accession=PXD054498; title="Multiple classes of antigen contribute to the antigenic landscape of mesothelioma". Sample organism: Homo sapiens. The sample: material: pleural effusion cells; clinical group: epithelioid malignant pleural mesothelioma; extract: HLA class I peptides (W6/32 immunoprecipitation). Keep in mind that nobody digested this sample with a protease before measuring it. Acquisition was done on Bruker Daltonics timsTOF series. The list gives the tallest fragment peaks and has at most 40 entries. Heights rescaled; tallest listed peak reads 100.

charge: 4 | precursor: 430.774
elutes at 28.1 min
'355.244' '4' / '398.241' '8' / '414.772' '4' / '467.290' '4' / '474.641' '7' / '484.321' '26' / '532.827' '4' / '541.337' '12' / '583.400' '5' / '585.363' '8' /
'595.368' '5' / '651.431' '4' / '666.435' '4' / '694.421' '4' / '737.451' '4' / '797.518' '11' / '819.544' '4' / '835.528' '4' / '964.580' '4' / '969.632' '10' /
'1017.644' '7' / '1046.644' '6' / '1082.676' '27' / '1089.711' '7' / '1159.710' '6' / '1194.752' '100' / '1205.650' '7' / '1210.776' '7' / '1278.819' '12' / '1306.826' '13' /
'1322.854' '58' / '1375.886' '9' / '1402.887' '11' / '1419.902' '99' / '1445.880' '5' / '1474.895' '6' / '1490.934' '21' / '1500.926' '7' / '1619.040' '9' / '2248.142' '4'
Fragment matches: 484.321 -> y4, 585.363 -> y5 +T, 797.518 -> y7 +LV, 541.337 -> y9++ +QR, 1194.752 -> y10 +I, 1322.854 -> y11 +K, 1419.902 -> y12 +P, 1490.934 -> y13 +A, 1619.040 -> y14 +K, 398.241 -> b4, 467.290 -> y4-NH3, 666.435 -> y6-H2O, 532.827 -> y9-NH3++, 1402.887 -> y12-NH3, 737.451 -> y13-NH3++
Suggested sequence: TKAPKIQRLVTPRVL - firm, 99%
Theoretical neutral mass: 1719.0883 Da | Explained intensity: 68% | Protein: Small ribosomal subunit protein eS6 (RPS6, P62753) | Protein positions: 171-185 | Organism: Homo sapiens | Neutral mass: 1719.067 Da